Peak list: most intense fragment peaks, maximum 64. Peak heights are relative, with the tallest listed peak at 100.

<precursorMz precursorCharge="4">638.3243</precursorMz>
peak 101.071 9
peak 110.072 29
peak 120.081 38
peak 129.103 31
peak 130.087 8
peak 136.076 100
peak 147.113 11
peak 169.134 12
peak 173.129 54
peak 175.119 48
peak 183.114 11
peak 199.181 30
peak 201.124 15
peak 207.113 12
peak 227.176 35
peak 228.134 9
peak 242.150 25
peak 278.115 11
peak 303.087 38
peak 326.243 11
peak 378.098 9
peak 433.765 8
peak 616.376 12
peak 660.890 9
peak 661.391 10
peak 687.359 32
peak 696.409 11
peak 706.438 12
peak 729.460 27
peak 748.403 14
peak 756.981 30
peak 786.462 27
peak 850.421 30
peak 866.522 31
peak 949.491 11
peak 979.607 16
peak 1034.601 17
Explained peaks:
| m/z | ion |
|---|---|
| 110.072 | Imm-H |
| 136.076 | Imm-Y |
| 175.119 | y1 |
| 228.134 | int. GAV |
| 433.765 | y7++ |
| 616.376 | y5 |
| 660.890 | y12++ |
| 661.391 | y12++ 13C |
| 696.409 | y13++ |
| 729.460 | y6 |
| 866.522 | y7 |
| 979.607 | y8 |
Candidate: DSNSLAYYNMANGAVIHLALKER, 90%
Mods: none | Theoretical neutral mass: 2549.2697 Da | Precursor mass error: -0.6 ppm | Intensity explained: 37% | Protein match: Splicing factor 3A subunit 1 (SF3A1, Q15459) | Residues whose order the peaks leave open: D1-M10, N12-V15, A19-E22
Further peaks fit a co-eluting peptide: LLVVYPWTQR, charge 2, m/z 637.87; its peaks: b2 227.176, b3 326.243, y5 687.359, y6 850.421, y7 949.491

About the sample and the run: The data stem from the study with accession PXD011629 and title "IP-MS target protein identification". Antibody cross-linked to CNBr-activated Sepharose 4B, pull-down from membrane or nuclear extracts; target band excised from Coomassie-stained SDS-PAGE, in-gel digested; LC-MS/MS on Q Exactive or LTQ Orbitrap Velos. The sample: material: SDS-PAGE gel band of immunoprecipitate; treatment: immunoprecipitation with monoclonal antibody; extract: antibody pull-down, in-gel digest. For digestion, trypsin was used. Dissociation method: HCD.